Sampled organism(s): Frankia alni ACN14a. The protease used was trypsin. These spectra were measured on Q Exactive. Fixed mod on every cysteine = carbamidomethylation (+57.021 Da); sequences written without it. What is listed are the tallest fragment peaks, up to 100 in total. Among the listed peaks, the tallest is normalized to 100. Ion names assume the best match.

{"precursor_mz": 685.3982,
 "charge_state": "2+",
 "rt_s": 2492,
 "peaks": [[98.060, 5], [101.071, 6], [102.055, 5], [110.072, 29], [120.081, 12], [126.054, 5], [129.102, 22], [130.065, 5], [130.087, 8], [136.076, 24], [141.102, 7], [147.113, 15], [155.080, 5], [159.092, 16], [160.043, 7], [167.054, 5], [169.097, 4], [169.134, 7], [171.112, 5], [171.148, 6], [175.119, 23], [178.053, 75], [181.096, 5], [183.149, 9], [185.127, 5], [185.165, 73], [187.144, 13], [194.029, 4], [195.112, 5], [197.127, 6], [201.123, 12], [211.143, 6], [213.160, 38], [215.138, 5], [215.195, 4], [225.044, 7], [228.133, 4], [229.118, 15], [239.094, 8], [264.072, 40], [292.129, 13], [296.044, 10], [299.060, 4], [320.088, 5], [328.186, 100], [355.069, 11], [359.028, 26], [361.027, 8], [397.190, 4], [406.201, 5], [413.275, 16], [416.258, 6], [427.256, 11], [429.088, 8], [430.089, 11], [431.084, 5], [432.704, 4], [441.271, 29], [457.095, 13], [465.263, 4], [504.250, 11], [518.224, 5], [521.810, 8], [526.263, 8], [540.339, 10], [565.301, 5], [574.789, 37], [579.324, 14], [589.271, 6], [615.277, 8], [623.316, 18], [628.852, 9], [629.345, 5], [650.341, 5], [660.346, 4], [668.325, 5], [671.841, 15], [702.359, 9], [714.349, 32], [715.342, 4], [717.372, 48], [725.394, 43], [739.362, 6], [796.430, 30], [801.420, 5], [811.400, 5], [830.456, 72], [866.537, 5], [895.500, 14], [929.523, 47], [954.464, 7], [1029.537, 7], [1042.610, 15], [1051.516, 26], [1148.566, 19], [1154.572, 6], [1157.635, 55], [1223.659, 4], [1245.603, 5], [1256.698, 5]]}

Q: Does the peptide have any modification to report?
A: No, none.

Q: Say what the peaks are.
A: y1 147.113, y4 504.250, y5 660.346, y6 717.372, y7 830.456, y8 929.523, y8 2+ 465.263, y9 1042.610, y9 2+ 521.810, y10 1157.635, y10 2+ 579.324, y11 1256.698, y11 2+ 628.852, b2 213.160, b3 328.186, b4 441.271, b5 540.339, b8 866.537, y1-H2O 129.102, y1-NH3 130.087, a2 185.165, a4 413.275, int. VDLV 427.256, imm(E) 102.055

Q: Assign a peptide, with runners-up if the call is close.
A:
- IVDLVLGRPMEK, 0.99

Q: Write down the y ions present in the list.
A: y1, y4, y5, y6, y7, y8, y9, y10 and y11.

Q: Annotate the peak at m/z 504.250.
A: m/z 504.250 is identified as y4, representing the last 4 residues (PMEK), charge 1+.

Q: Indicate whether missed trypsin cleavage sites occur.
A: No missed cleavages.

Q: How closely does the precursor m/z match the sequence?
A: Using the theoretical m/z of 685.3972, one obtains an error of +1.4 ppm.